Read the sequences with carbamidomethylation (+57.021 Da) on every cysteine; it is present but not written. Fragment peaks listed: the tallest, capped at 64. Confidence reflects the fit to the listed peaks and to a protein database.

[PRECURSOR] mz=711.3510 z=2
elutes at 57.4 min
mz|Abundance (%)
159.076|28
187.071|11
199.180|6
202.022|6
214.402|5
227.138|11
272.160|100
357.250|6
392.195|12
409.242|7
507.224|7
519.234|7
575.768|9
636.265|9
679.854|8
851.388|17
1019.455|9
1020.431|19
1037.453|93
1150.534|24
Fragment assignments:
b2: 159.076
internal GE: 187.071
b3: 272.160
y3: 392.195
y4: 507.224
y9(2+): 519.234
y10(2+): 575.768
y5: 636.265
y7: 851.388
y9-NH3: 1020.431
y9: 1037.453
y10: 1150.534
Call: TGLIGESKEDNMK [confident, 99%]
Precursor mass error: +0.5 ppm | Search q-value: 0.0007 | Neutral mass: 1420.687 Da

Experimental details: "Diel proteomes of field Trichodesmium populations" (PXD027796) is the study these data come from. Recorded for this sample: organism: Trichodesmium; material: colonies of mixed morphology; setting: open ocean surface, subtropical Atlantic; extract: SDS protein extract, tryptic digest. Proteins were subjected to digestion with trypsin. Data acquired on Q Exactive HF.